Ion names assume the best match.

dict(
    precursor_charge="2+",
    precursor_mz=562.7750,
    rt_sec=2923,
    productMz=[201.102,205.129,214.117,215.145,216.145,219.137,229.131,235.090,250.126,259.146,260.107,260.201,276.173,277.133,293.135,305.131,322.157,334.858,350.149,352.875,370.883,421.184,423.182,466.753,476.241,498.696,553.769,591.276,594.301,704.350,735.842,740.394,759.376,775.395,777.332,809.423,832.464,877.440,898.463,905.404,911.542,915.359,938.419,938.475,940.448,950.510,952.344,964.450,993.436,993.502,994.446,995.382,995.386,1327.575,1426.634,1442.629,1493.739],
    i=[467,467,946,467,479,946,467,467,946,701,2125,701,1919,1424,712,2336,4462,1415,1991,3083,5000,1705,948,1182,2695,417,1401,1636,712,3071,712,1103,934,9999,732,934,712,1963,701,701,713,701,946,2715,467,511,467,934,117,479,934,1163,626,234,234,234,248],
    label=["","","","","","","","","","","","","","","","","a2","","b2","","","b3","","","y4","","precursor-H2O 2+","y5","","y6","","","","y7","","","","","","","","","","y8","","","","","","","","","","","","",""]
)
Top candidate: WYALDAETR
ID confidence: 99%
Calculated mass: 1123.5298 Da
Error: +5.0 ppm
Intensity explained: 39%
Observed mass: 1123.535 Da
Residues the ladder does not order: A6-R9

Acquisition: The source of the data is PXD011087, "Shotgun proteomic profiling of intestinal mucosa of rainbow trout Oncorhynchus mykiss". The origin of the sample is Oncorhynchus mykiss. The sample: material: posterior intestinal mucosa; treatment: mock exposure (sterile tryptic soya broth); time: 3 days post exposure; extract: FASP tryptic digest. Proteins were proteolysed with trypsin. Instrument | TripleTOF 5600.